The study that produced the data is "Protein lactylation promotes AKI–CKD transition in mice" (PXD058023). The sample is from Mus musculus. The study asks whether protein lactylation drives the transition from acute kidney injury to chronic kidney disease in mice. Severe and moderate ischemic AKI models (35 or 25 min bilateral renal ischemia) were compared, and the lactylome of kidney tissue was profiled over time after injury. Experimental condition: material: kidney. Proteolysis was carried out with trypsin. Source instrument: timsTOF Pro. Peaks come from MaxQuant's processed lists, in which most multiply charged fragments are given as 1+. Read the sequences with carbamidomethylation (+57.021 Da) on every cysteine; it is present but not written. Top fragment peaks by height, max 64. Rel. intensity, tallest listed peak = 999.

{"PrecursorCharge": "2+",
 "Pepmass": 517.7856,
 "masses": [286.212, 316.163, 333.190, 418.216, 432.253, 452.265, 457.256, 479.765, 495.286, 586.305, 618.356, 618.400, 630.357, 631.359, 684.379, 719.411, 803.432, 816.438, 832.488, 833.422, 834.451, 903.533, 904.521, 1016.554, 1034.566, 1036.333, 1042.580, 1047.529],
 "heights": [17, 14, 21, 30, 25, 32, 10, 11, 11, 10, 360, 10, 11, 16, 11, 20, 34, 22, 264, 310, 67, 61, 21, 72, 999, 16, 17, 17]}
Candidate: MAK[hydroxyisobutyryl]VSVTGR, probability 90%
Formula: C43H79N13O14S | Calculated monoisotopic mass: 1033.5590 Da | Matched intensity: 70% | Bonds covered: 6 of 8 | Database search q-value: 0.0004 | Protein match: Triokinase/FMN cyclase (Tkfc, Q8VC30) | Location: 339-347 | Taxon: Mus musculus | Observed mass: 1033.557 Da | Cleavage: one end was not made by the enzyme | Residues the ladder does not order: V4-S5, G8-R9
Assigned peaks: 316.16 [y3-NH3], 333.19 [y3], 432.25 [y4], 452.27 [y8^2], 618.36 [y6], 684.38 [b6-H2O], 803.43 [b7], 832.49 [y7], 1034.57 [precursor]